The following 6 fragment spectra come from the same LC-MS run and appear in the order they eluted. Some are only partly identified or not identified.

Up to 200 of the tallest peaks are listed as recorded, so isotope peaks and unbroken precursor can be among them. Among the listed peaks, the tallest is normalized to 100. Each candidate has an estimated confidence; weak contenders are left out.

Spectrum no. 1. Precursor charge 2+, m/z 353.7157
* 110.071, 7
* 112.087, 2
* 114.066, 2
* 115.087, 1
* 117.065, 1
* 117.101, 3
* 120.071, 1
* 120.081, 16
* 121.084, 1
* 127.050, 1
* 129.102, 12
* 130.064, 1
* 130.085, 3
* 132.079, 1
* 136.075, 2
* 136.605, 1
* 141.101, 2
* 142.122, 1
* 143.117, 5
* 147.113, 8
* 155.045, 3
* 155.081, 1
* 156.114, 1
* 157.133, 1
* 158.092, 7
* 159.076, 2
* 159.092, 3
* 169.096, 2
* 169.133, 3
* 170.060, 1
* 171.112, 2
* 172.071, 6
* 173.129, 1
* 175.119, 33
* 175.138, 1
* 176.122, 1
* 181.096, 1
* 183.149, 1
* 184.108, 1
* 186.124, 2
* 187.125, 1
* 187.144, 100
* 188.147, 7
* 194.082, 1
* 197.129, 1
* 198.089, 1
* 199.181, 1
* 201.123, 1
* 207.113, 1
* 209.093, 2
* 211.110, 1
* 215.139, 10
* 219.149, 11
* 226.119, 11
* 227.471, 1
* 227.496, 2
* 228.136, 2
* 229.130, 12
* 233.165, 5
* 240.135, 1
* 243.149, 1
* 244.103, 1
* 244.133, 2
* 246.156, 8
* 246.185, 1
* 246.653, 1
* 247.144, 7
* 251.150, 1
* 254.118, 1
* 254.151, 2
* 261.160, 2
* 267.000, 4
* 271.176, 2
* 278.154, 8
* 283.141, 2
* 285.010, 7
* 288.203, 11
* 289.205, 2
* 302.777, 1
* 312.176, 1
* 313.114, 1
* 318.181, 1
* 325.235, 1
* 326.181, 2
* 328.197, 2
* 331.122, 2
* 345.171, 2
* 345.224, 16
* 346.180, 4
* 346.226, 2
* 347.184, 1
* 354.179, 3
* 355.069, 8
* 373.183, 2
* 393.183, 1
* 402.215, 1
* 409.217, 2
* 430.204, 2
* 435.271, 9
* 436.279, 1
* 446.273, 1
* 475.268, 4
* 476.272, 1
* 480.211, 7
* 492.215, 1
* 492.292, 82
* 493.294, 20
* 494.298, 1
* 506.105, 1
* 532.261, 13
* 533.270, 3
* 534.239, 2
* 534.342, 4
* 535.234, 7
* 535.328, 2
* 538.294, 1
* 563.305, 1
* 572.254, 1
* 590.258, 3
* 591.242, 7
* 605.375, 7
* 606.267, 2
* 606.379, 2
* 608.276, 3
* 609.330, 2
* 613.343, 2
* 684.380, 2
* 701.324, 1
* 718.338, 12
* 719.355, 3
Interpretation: not identified
Measured neutral mass: 705.417 Da

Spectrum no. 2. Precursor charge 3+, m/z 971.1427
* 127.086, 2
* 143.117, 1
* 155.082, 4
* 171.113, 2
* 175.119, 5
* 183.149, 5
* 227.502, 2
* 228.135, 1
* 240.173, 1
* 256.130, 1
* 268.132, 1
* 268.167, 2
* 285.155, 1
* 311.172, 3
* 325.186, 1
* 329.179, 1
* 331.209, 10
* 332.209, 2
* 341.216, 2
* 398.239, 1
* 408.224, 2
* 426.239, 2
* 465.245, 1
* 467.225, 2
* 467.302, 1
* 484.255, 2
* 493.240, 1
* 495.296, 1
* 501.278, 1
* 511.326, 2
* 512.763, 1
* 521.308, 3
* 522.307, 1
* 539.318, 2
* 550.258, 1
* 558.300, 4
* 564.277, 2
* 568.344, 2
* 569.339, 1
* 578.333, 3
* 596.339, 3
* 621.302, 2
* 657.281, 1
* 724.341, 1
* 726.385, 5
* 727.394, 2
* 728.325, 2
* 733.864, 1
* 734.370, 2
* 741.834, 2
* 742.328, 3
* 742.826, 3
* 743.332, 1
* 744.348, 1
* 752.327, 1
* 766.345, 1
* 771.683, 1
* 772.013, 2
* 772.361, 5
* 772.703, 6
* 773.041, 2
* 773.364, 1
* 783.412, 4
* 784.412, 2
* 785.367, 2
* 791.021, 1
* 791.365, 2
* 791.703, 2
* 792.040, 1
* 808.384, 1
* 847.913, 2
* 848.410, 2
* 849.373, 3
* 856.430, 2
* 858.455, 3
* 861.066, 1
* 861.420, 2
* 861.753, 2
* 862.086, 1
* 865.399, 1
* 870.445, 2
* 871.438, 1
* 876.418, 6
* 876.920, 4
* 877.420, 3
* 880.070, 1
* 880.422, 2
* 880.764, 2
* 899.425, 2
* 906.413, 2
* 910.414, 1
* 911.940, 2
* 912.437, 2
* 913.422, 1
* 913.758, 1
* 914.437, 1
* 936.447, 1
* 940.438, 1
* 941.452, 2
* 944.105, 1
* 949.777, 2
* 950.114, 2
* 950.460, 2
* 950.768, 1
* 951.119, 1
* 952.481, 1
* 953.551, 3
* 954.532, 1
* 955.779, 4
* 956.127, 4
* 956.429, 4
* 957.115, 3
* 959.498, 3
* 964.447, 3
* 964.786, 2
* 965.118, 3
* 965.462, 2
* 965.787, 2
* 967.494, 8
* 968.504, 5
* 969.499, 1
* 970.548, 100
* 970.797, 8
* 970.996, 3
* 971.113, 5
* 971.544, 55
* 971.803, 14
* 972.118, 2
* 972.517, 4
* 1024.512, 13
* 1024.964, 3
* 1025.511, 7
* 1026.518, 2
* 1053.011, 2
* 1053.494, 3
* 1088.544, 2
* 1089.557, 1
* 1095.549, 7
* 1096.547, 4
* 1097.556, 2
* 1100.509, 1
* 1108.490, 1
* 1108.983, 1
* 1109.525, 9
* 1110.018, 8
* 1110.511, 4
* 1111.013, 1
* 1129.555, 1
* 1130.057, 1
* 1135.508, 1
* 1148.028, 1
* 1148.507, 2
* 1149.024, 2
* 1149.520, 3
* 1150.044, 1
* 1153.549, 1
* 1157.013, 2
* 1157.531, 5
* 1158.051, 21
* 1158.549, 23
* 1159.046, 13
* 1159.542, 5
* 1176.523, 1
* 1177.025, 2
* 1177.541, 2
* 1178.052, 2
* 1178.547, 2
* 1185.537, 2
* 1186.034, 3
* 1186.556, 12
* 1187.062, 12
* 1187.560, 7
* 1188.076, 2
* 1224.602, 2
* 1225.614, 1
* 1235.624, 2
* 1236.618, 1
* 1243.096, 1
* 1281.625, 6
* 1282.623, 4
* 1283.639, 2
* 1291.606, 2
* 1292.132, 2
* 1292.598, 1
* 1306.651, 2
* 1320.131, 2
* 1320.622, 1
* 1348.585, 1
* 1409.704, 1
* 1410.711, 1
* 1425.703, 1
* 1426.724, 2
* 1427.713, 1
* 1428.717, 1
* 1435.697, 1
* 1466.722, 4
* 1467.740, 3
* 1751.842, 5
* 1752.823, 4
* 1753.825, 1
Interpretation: unknown
Measured neutral mass: 2910.406 Da

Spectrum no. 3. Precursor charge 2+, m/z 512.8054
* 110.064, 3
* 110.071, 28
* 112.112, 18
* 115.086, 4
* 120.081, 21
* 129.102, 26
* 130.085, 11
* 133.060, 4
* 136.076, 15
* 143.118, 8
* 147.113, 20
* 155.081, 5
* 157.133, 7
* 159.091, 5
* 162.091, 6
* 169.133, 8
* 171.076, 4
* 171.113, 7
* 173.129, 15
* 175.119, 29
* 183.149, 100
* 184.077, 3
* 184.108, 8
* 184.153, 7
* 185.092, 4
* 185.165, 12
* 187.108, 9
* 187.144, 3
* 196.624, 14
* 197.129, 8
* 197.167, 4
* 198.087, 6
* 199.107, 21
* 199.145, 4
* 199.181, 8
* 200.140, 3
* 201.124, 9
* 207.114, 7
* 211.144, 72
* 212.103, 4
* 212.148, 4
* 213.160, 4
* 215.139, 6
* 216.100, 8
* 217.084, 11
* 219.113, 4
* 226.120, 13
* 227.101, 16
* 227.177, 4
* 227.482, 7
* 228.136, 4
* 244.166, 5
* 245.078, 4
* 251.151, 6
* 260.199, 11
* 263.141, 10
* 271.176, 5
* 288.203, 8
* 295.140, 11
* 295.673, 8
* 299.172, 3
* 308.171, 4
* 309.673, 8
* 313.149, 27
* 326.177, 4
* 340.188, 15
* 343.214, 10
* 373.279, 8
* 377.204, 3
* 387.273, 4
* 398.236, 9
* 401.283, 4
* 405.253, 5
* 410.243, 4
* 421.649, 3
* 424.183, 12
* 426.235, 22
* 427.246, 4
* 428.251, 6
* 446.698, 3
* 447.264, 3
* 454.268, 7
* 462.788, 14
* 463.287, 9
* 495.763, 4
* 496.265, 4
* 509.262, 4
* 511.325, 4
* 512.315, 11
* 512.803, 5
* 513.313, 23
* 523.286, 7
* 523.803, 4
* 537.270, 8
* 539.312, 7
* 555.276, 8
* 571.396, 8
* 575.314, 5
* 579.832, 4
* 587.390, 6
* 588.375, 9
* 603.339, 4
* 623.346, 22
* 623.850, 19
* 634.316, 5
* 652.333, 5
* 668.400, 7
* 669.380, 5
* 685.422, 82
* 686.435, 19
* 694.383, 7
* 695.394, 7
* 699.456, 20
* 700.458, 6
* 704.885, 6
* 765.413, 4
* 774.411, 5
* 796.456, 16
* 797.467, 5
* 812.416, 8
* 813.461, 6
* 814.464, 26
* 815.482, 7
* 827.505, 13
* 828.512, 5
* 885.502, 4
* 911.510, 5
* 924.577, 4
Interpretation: LPETPRRR, probability 45%
Measured neutral mass: 1023.596 Da
Identified fragments:
ion	m/z
y1+	175.119
y5+	685.422
y5++	343.214
y6+	814.464
y7+	911.510
b2+	211.144
b3+	340.188
b6+	694.383
y5-NH3+	668.400
y6-H2O+	796.456
a2+	183.149
parent++	512.803
a2+ 13C	184.153
b2+ 13C	212.148

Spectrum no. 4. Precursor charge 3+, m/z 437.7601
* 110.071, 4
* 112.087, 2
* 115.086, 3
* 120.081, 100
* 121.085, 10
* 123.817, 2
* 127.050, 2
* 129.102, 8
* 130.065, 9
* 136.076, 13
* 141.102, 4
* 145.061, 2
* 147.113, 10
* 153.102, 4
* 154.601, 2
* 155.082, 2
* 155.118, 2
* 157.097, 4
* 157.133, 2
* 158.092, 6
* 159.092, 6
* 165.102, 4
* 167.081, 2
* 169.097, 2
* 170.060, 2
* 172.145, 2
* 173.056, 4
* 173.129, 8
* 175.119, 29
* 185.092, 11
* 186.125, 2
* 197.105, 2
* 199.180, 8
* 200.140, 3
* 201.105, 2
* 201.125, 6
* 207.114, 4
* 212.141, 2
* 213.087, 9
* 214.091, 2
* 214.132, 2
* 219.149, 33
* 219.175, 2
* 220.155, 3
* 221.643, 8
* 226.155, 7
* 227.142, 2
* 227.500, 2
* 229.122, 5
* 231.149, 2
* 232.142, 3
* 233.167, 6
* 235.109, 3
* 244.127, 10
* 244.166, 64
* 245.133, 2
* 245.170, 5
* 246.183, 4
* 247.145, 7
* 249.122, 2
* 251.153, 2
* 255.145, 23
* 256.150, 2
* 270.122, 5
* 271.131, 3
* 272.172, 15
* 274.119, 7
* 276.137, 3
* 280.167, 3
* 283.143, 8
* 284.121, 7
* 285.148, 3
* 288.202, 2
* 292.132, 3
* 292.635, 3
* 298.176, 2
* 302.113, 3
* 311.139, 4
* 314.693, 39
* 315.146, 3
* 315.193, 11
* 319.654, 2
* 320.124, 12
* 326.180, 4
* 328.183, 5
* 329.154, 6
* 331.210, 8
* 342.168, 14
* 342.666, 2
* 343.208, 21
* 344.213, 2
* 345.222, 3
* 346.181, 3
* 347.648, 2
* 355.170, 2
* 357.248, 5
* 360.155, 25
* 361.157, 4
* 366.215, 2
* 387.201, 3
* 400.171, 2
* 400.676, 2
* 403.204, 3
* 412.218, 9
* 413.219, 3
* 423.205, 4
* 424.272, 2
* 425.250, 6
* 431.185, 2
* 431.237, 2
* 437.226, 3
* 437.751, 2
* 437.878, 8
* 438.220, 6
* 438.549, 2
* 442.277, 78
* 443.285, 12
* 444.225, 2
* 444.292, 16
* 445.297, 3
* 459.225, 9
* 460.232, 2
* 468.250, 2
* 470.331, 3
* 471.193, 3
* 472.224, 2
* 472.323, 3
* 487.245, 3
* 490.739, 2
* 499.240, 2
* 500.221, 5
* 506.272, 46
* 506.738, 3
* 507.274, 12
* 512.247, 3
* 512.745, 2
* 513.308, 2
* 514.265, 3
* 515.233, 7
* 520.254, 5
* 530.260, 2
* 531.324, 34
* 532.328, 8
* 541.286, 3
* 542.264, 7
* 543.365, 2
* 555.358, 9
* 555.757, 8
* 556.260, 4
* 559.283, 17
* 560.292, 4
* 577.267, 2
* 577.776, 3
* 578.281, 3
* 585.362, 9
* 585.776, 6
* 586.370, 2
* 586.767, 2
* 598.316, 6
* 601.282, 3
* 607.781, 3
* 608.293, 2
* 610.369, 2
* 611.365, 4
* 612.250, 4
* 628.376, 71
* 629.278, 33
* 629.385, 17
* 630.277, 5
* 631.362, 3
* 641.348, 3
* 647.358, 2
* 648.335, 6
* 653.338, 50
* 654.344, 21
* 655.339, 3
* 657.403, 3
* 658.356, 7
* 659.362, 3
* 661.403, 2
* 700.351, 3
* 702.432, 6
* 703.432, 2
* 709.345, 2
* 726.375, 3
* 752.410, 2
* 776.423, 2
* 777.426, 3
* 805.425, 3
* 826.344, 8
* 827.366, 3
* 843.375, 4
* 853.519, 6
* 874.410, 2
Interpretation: not identified
Measured neutral mass: 1310.258 Da
Some peaks fit a peptide that may have been co-isolated: KAPDFVFYAPR (3+, m/z 437.57): y1+ 175.119, b2+ 200.140, y2+ 272.172, y3+ 343.208, b4+ 412.218, y4+ 506.272, y5+ 653.338, b6+ 658.356, y6+ 752.410, b7+ 805.425

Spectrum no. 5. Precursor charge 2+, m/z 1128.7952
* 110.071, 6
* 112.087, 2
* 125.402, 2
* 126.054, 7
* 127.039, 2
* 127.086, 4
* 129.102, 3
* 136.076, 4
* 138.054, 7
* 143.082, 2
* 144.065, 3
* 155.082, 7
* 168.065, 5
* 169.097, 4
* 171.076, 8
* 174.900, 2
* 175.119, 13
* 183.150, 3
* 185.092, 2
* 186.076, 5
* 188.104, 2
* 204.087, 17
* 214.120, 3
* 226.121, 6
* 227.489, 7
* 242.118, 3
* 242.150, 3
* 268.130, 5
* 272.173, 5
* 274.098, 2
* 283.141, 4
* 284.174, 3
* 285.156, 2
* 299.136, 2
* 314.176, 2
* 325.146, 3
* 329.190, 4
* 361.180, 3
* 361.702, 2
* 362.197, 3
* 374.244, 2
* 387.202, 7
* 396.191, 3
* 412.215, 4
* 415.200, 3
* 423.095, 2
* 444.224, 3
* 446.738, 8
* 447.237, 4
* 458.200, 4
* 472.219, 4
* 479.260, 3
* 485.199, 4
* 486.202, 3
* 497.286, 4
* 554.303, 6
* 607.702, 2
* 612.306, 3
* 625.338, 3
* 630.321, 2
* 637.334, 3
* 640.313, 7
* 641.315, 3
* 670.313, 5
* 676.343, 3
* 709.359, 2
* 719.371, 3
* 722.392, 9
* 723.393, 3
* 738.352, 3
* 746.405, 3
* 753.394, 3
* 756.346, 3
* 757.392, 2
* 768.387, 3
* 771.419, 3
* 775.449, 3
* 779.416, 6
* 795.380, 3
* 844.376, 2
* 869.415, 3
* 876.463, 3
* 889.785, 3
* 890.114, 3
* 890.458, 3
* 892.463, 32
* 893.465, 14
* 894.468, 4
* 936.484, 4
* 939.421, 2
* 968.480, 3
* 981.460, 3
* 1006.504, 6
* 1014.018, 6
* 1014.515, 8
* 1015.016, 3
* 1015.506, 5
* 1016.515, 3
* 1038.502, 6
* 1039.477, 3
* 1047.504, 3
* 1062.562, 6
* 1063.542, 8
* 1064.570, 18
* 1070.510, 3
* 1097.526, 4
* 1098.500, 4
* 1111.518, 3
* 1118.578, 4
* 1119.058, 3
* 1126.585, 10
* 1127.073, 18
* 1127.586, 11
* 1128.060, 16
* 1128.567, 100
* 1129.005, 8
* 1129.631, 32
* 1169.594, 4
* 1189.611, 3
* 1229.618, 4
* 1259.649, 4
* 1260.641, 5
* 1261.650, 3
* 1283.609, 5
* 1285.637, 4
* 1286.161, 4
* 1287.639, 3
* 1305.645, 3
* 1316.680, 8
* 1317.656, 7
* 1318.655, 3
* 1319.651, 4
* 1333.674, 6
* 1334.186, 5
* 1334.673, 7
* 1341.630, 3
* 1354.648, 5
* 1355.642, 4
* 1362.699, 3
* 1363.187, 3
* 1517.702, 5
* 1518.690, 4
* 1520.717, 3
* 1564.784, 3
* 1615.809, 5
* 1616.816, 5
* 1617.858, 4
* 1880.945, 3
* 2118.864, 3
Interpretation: none found
Measured neutral mass: 2255.576 Da

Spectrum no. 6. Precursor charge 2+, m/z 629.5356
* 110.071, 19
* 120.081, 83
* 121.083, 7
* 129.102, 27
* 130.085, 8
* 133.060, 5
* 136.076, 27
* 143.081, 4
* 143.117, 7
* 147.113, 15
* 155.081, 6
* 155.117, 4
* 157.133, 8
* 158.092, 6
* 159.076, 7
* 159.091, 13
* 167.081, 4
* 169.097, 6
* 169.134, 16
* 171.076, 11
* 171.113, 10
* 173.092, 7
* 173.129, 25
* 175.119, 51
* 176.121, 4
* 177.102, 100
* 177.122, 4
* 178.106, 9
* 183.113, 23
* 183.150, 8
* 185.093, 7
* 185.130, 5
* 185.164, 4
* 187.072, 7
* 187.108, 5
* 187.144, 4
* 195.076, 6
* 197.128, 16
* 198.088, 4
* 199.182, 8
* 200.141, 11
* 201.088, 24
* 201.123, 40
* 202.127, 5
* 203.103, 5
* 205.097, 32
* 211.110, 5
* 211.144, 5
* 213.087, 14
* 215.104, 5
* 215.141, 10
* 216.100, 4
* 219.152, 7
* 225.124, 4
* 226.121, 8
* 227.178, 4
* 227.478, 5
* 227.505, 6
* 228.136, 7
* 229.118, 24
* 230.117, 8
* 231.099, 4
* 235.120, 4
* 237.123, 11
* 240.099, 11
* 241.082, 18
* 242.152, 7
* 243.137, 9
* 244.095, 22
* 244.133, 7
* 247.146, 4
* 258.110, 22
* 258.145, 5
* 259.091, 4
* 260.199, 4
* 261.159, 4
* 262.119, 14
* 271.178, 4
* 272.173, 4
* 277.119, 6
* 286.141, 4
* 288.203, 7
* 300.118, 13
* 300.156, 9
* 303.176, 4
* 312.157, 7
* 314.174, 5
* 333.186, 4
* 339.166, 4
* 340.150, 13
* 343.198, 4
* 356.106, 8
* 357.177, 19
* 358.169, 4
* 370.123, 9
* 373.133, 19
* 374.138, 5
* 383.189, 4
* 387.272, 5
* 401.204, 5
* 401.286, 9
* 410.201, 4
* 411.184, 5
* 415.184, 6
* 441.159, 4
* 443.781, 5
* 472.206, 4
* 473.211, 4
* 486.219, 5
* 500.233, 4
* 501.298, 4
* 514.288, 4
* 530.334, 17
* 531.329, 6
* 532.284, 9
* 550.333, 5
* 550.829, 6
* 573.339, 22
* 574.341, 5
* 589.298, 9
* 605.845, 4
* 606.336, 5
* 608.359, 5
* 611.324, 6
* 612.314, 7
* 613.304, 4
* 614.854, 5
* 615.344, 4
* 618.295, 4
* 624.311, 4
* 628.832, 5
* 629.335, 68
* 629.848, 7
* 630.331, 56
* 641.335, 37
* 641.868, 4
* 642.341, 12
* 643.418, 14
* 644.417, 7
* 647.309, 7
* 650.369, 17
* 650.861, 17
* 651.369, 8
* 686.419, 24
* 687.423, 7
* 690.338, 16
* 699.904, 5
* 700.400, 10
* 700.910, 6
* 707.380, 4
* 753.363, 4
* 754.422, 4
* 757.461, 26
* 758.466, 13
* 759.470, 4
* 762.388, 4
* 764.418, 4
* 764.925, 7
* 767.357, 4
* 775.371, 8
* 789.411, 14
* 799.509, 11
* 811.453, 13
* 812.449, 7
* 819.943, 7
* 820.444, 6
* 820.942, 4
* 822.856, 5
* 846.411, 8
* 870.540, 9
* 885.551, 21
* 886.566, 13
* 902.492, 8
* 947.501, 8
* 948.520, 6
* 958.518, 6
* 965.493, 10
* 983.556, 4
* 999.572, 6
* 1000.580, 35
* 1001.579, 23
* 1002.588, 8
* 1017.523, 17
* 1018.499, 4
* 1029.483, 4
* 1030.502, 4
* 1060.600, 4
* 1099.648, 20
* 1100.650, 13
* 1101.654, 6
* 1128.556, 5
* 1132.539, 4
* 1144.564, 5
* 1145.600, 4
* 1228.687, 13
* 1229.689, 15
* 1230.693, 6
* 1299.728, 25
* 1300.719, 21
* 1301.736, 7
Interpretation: none found
Measured neutral mass: 1257.057 Da
Some peaks fit a peptide that may have been co-isolated: LDQEVAEVDKNIELLR (3+, m/z 628.68): y1+ 175.119, b2+ 229.118, y2+ 288.203, b3+ 357.177, y3+ 401.286, b4+ 486.219, y4+ 530.334, y5+ 643.418, y6+ 757.461, y7+ 885.551, y8+ 1000.580, y9+ 1099.648, y10+ 1228.687, y11+ 1299.728

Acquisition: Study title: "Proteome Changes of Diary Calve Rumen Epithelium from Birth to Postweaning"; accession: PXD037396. The sample was obtained from Bos taurus. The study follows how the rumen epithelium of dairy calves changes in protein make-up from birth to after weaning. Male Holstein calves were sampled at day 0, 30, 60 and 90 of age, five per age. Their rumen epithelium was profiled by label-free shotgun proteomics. Rumen epithelium ground in liquid nitrogen, lysed in urea buffer, reduced, alkylated, acetone precipitated, trypsin digested and C18 desalted. Label-free nanoLC-MS/MS on a C18 column with a Q Exactive HF, data-dependent top-40 HCD. Conditions of this sample: strain: Holstein; material: rumen epithelium. Proteolytic enzyme: trypsin. Recorded with HCD fragmentation (instrument: Q Exactive HF).